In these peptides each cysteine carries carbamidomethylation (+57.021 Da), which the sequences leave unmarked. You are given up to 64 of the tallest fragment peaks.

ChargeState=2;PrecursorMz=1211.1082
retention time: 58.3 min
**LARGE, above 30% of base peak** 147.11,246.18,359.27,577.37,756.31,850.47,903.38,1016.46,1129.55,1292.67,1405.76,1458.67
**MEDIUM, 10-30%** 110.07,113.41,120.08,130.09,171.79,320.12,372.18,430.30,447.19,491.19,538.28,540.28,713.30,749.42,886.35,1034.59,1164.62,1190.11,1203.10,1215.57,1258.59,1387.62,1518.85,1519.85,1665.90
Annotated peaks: 110.07 = imm(H), 120.08 = imm(F), 130.09 = y1-NH3, 147.11 = y1, 246.18 = y2, 320.12 = b2, 359.27 = y3, 372.18 = int LEE, 430.30 = y4, 491.19 = b4, 577.37 = y5, 749.42 = y7, 756.31 = b6, 850.47 = y8, 886.35 = b7-NH3, 903.38 = b7, 1016.46 = b8, 1034.59 = y10, 1129.55 = b9, 1258.59 = b10, 1292.67 = y12, 1387.62 = b11, 1405.76 = y13, 1458.67 = b12, 1518.85 = y14, 1519.85 = y14 isotope, 1665.90 = y15
Best hit: [+43.0058]-EFNGQHFILEEAITGDFALVK, high
PTMs: carbamylation on the N-terminus | Theoretical neutral mass: 2420.2012 Da | Mass error: +0.3 ppm | Explained intensity: 84% | Backbone bonds with an ion: 16 of 20 | From protein: Succinyl-CoA:3-ketoacid coenzyme A transferase 1, mitochondrial (Oxct1, Q9D0K2) | Residues: 191-211 | Species: Mus musculus | Order not fixed by the main ion series: E1-F2, N3-G4, Q5-H6, G15-D16

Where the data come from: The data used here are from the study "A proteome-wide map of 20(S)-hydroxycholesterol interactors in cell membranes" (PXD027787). The sample derives from Mus musculus. The sample: strain: NIH3T3; material: cell lysate; extract: biotinylated 20(S)-hydroxycholesterol probe pulldown. Proteolytic enzyme: trypsin. Frag. method: HCD.